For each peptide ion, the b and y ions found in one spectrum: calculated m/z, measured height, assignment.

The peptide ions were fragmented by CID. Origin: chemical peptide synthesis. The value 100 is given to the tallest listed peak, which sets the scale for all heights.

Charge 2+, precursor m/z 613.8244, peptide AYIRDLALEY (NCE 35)
182.081 7 y1
235.108 3 b2
310.164 1 b5++
311.124 19 y2
348.192 1 b3
366.706 1 b6++
402.224 1 b7++
424.208 16 y3
440.232 1 y7++
458.766 12 b8++
495.245 12 y4
496.774 2 y8++
504.293 4 b4
523.287 100 b9++
578.306 1 y9++
619.320 1 b5
723.356 1 y6
732.404 26 b6
803.441 40 b7
879.457 4 y7
916.525 89 b8
992.541 4 y8
1045.568 43 b9

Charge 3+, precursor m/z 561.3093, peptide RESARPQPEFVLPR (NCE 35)
175.119 5 y1
187.095 1 b3++
193.132 1 y3++
222.614 1 b4++
272.172 8 y2
286.151 4 b2
300.664 10 b5++
316.200 1 y5++
349.191 2 b6++
373.183 2 b3
380.721 1 y6++
385.256 7 y3
413.220 8 b7++
429.248 10 y7++
444.220 8 b4
461.746 5 b8++
484.324 14 y4
493.277 1 y8++
526.268 30 b9++
541.803 23 y9++
599.802 27 b10++
600.321 27 b5
619.854 3 y10++
631.393 39 y5
649.336 57 b11++
655.372 6 y11++
697.374 19 b6
698.888 48 y12++
705.878 100 b12++
754.404 35 b13++
760.435 9 y6
763.410 70 y13++
825.433 1 b7
857.488 51 y7
922.485 1 b8
985.547 1 y8
1051.528 1 b9
1082.599 15 y9
1198.596 1 b10
1238.700 1 y10
1297.665 1 b11
1309.738 1 y11
1410.749 1 b12

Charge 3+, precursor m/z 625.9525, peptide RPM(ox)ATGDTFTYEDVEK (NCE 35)
201.102 1 b3++
254.161 4 b2
276.155 8 y2
287.144 1 b5++
310.150 1 y5++
373.169 2 b7++
375.224 15 y3
391.682 15 y6++
401.197 5 b3
423.692 27 b8++
442.206 48 y7++
472.234 2 b4
490.251 24 y4
497.227 41 b9++
515.740 22 y8++
547.750 91 b10++
566.264 8 y9++
573.281 6 b5
619.293 52 y5
629.282 1 b11++
630.303 3 b6
652.288 1 y11++
693.803 20 b12++
738.330 1 y13++
745.330 47 b7
751.317 7 b13++
782.357 100 y6
800.851 21 b14++
811.848 1 y14++
846.377 42 b8
865.372 49 b15++
883.404 97 y7
993.446 23 b9
1030.473 9 y8
1094.494 4 b10
1131.520 1 y9
1257.557 1 b11
1303.569 1 y11